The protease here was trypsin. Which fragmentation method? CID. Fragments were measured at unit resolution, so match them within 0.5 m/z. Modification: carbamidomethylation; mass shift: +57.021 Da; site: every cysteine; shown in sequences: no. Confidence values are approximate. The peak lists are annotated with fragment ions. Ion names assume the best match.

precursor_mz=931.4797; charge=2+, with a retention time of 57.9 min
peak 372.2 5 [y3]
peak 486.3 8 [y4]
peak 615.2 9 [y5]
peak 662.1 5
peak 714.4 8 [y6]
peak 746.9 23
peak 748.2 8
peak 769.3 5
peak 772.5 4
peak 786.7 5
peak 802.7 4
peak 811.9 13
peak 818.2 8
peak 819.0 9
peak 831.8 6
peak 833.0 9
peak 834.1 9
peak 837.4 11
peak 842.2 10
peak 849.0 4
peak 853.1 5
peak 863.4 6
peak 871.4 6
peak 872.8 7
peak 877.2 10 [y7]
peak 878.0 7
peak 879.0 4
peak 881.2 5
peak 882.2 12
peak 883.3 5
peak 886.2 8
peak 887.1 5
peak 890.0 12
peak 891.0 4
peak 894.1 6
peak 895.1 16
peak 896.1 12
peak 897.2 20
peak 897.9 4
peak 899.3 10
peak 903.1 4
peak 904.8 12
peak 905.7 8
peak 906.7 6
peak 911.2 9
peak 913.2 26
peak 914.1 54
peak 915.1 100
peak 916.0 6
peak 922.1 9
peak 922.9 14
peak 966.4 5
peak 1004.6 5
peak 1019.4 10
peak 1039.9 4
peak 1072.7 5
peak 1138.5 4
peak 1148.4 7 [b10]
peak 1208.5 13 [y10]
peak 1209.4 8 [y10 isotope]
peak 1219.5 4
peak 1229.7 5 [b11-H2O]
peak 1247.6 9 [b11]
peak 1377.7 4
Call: IILSNLSDEYVENPQK
Certainty: 0.90
Mods: none | Theoretical neutral mass: 1860.9469 Da | Explained intensity: 12% | Cleavages seen: 6 of 15 | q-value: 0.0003